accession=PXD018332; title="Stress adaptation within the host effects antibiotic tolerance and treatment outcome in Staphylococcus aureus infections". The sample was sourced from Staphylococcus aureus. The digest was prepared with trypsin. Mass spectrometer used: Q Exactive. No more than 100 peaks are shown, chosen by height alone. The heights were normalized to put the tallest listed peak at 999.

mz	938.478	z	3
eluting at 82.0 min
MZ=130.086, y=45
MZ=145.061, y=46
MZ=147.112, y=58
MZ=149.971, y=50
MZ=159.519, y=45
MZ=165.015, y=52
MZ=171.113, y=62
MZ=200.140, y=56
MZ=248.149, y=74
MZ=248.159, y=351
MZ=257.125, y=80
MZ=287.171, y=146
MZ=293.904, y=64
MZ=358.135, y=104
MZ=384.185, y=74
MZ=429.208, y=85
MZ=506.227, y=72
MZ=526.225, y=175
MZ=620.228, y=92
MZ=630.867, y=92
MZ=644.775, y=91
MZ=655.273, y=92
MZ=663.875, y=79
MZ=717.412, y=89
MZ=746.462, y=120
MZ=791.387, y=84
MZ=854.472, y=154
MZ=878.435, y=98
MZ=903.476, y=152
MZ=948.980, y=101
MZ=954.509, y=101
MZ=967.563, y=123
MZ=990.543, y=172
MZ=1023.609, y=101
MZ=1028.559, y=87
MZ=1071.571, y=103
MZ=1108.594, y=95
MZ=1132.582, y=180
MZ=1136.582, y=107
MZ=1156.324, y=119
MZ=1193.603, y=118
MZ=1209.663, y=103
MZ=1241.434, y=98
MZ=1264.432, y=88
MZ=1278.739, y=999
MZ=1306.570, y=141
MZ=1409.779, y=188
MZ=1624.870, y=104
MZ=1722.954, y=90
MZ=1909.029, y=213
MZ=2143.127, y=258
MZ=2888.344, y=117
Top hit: SGGINNEYAGQVDVMPTILHLAGIDTK
Confidence: highly likely
Monoisotopic mass: 2812.4065 Da | Explained intensity: 46% | Backbone bonds with an ion: 12 of 26 | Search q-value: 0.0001 | Taxon: Staphylococcus aureus | Neutral mass: 2812.412 Da | Order taken from the database: S1-G2, G3-N5, N6-E7, Y8-A9, G10-Q11, V12-V14, P16-I18, L21-D25
Peak assignments:
y1	147.112
y2	248.159
y7	717.412
y8	854.472
y9	967.563
y12	1278.739
y13	1409.779
y16	1722.954
y18²⁺	954.509
y20²⁺	1071.571
b2	145.061
b5	429.208
y1-NH3	130.086
y12-H2O²⁺	630.867
b6-NH3	526.225
b7-NH3	655.273
internal GI	171.113
internal AGQ	257.125
internal NNE	358.135